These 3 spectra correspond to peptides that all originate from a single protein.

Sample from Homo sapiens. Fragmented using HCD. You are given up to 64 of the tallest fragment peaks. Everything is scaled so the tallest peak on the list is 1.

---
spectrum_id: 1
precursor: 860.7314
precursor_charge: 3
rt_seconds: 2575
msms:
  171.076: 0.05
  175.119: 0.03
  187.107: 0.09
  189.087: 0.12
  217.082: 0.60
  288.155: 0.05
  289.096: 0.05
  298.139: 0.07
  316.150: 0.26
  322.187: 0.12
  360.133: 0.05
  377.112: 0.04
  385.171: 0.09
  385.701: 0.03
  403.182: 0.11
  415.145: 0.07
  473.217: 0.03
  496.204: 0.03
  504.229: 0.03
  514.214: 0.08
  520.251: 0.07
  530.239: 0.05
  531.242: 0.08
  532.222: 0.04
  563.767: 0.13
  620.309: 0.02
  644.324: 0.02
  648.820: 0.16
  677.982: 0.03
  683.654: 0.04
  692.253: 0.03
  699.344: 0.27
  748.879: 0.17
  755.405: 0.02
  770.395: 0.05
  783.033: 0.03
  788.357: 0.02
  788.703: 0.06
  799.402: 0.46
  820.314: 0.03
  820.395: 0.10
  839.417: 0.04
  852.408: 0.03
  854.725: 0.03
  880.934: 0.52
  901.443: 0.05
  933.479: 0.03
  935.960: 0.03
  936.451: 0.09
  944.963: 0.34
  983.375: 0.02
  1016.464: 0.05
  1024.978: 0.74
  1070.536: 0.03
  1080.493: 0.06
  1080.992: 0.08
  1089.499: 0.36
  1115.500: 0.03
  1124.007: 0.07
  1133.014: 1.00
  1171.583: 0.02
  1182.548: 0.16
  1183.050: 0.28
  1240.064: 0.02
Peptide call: TDVSEC(cam)QYTVTGLSPGDRYEFR
Assignment confidence: confident, 99%
Assignments: [(175.12, "y1"), (322.19, "y2"), (770.40, "y5"), (385.70, "y5++"), (520.25, "y8++"), (563.77, "y9++"), (620.31, "y10++"), (648.82, "y11++"), (699.34, "y12++"), (748.88, "y13++"), (799.40, "y14++"), (880.93, "y15++"), (944.96, "y16++"), (1024.98, "y17++"), (1089.50, "y18++"), (1133.01, "y19++"), (1182.55, "y20++"), (788.70, "y20+++"), (1240.06, "y21++"), (217.08, "b2"), (316.15, "b3"), (403.18, "b4"), (532.22, "b5"), (692.25, "b6"), (820.31, "b7"), (983.38, "b8"), (935.96, "y16-H2O++"), (936.45, "y16-NH3++"), (1016.46, "y17-NH3++"), (1080.49, "y18-H2O++"), (1080.99, "y18-NH3++"), (1124.01, "y19-H2O++"), (298.14, "b3-H2O"), (385.17, "b4-H2O"), (514.21, "b5-H2O"), (189.09, "a2"), (288.16, "a3"), (504.23, "a5"), (854.73, "p-H2O+++"), (187.11, "int. VS"), (289.10, "int. C(cam)Q"), (377.11, "int. SEC(cam)"), (1183.05, "y20++ iso1")]

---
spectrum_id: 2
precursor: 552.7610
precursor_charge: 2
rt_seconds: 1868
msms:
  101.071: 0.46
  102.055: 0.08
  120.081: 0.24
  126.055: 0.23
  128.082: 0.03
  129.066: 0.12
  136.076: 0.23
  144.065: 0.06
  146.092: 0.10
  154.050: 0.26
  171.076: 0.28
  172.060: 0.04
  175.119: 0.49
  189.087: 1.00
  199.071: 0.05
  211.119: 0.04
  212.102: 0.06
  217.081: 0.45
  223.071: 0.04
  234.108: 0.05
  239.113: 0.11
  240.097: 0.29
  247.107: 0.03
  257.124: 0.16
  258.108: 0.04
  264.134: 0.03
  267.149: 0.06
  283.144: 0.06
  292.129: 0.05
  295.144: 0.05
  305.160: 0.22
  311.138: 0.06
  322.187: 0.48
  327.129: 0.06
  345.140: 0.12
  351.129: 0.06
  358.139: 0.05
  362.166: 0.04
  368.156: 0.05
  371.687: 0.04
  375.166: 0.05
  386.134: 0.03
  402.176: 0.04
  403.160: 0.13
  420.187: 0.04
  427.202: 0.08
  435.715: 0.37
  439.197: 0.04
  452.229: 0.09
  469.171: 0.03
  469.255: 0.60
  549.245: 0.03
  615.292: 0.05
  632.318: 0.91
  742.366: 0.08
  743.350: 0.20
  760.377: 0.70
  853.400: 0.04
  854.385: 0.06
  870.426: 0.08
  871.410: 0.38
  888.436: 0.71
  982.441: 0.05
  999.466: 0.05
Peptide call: SEQQYFFR
Assignment confidence: confident, 99%
Assignments: [(175.12, "y1"), (322.19, "y2"), (469.26, "y3"), (632.32, "y4"), (760.38, "y5"), (888.44, "y6"), (217.08, "b2"), (345.14, "b3"), (305.16, "y2-NH3"), (452.23, "y3-NH3"), (615.29, "y4-NH3"), (743.35, "y5-NH3"), (871.41, "y6-NH3"), (999.47, "y7-H2O"), (199.07, "b2-H2O"), (327.13, "b3-H2O"), (189.09, "a2"), (240.10, "int. EQ-H2O"), (257.12, "int. QQ"), (258.11, "int. EQ"), (264.13, "int. QY-CO"), (267.15, "int. FF-CO"), (283.14, "int. YF-CO"), (292.13, "int. QY"), (295.14, "int. FF"), (311.14, "int. YF"), (420.19, "int. QQY"), (439.20, "int. QYF"), (101.07, "imm Q"), (102.06, "imm E"), (120.08, "imm F"), (136.08, "imm Y")]

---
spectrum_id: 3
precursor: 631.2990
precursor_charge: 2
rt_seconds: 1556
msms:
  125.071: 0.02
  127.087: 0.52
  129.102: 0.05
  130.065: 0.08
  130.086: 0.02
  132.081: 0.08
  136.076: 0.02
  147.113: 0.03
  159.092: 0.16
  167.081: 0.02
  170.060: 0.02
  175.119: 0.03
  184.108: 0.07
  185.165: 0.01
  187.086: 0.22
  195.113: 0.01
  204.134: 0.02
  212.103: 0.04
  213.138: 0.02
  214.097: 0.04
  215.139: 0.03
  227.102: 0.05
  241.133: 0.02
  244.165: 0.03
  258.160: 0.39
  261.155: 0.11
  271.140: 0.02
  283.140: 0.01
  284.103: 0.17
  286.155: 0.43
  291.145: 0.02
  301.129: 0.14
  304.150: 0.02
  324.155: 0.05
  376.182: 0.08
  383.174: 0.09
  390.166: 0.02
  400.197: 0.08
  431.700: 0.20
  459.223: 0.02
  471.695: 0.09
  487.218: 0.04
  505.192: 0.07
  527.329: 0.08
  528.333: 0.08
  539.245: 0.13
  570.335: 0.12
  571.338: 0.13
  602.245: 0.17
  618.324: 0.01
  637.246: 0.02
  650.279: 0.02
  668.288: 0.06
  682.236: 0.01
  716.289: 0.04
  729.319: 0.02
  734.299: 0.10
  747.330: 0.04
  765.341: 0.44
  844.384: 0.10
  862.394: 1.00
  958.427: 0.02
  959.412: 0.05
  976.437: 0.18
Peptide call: VWNPPEYDGGK
Assignment confidence: confident, 99%
Assignments: [(147.11, "y1"), (204.13, "y2"), (261.16, "y3"), (376.18, "y4"), (539.25, "y5"), (668.29, "y6"), (765.34, "y7"), (383.17, "y7++"), (862.39, "y8"), (431.70, "y8++"), (976.44, "y9"), (286.16, "b2"), (400.20, "b3"), (129.10, "y1-H2O"), (130.09, "y1-NH3"), (650.28, "y6-H2O"), (747.33, "y7-H2O"), (844.38, "y8-H2O"), (958.43, "y9-H2O"), (959.41, "y9-NH3"), (258.16, "a2"), (184.11, "int. NP-CO"), (195.11, "int. PP"), (212.10, "int. NP"), (227.10, "int. PE"), (301.13, "int. WN"), (324.16, "int. PPE"), (390.17, "int. PEY"), (487.22, "int. PPEY"), (505.19, "int. PEYD"), (602.25, "int. PPEYD"), (136.08, "imm Y"), (159.09, "imm W")]

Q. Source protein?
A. Titin (TTN, Q8WZ42).